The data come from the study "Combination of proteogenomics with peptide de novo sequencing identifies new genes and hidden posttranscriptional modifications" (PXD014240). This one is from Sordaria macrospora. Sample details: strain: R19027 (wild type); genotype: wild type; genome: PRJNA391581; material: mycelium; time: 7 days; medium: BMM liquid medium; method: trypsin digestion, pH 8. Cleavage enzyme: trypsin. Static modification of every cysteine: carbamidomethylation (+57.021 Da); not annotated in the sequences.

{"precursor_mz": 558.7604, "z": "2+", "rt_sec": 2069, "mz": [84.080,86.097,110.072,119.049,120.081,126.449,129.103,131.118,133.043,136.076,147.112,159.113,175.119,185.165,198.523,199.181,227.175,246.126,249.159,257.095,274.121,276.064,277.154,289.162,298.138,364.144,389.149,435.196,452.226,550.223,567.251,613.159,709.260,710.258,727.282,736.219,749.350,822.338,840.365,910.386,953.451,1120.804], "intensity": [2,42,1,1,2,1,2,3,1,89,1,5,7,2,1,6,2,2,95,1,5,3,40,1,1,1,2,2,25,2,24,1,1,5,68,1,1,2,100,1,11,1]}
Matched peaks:
m/z 175.119: y1
m/z 289.162: y2
m/z 452.226: y3
m/z 567.251: y4
m/z 727.282: y5
m/z 364.144: y5^2+
m/z 840.365: y6
m/z 953.451: y7
m/z 277.154: b2
m/z 435.196: y3-17
m/z 550.223: y4-17
m/z 710.258: y5-17
m/z 249.159: a2
m/z 199.181: internal LL-28
m/z 227.175: internal LL
m/z 246.126: internal LC-28
m/z 274.121: internal LC
m/z 276.064: internal CD
m/z 389.149: internal LCD
m/z 86.097: immonium L/I
m/z 133.043: immonium C(cam)
m/z 136.076: immonium Y
Top hit: YLLCDYNR, secure, 99%
Modifications: only the fixed ones
Molecular formula: C49H73N13O15S
Cleavages seen: 7 of 7
Taxon: Sordaria macrospora
Precursor neutral mass: 1115.506 Da
Peptide ends: one end was not made by the enzyme